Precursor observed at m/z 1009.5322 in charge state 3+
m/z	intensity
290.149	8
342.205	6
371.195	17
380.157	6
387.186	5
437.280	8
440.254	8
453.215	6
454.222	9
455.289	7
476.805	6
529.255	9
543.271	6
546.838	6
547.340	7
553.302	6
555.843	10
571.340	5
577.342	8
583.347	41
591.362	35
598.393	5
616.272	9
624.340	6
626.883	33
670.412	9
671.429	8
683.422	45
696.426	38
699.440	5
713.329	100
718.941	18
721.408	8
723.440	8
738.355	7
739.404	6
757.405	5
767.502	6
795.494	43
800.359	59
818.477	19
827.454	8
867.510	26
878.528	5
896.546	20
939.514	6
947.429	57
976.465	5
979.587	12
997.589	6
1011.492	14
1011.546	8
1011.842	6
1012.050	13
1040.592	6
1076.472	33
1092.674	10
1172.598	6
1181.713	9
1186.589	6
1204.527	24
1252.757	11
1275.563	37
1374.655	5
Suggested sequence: LVLEQIVTTLAAIADTVAQEFSPYYDR [0.99]
Modifications: none | Molecular formula: C138H216N32O44 | Mass error: +3.3 ppm | Explained intensity: 60% | Bond coverage: 19 of 26 | Residues whose order the peaks leave open: L1-E4, L10-A11, I13-D15, D26-R27
Identified fragments: {"y2 +DR": 290.149, "y3 +Y": 453.215, "y4 +Y": 616.272, "y5 +P": 713.329, "y6 +S": 800.359, "y7 +F": 947.429, "y8 +E": 1076.472, "y9 +Q": 1204.527, "y10 +A": 1275.563, "y11 +V": 1374.655, "y12++ +T": 738.355, "b4": 455.289, "b5 +Q": 583.347, "b6 +I": 696.426, "b7 +V": 795.494, "b8 +T": 896.546, "b9 +T": 997.589, "b11 +LA": 1181.713, "b12 +A": 1252.757, "b4-H2O": 437.280, "b8-H2O": 878.528, "b9-H2O": 979.587, "b10-H2O": 1092.674, "a7": 767.502, "int VLE": 342.205, "int LEQ": 371.195, "int ADTV": 387.186}

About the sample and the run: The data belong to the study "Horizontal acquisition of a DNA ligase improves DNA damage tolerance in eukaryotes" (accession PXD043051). The sample material stems from Adineta vaga. Recorded for this sample: material: whole animal soluble protein extract. Enzyme used for proteolysis: trypsin. Data acquired on timsTOF Pro.